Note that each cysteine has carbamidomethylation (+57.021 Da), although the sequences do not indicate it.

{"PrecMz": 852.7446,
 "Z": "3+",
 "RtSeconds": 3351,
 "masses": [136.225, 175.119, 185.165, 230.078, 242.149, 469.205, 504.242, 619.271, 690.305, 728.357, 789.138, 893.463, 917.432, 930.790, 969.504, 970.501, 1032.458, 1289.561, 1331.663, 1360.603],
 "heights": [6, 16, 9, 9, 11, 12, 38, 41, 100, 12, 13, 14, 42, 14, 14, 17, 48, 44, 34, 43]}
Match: EKNDLQLQVQAEQDNLADAEER (90%)
Modified residues: none | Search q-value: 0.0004 | Protein: Myosin-7 (Myh7, Q91Z83) | Position in protein: 883-904 | Species: Mus musculus | Cleavage: one end was not made by the enzyme | Order taken from the database: E1-Q6, L7-Q8, V9-Q10, E12-Q13, N15-L16, A19-E21
Ions assigned:
175.12 y1
504.24 y4
619.27 y5
690.31 y6
917.43 y8
1032.46 y9
1289.56 y11
1360.60 y12
728.36 b6
969.50 b8
469.21 b4-H2O
230.08 internal ND
242.15 internal LQ
970.50 b8 iso1

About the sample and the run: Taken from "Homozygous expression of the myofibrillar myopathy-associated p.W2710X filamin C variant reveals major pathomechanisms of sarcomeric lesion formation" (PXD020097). The sample was sourced from Mus musculus. Laser microdissection of type I and II soleus fiber sarcoplasm; formic acid lysis, reduction/alkylation, tryptic digestion; ~200 ng peptides on UltiMate 3000 nano LC coupled to Q Exactive, label-free DDA; Mascot search, spectral counting. Cleavage enzyme: trypsin. Note that the instrument was Q Exactive.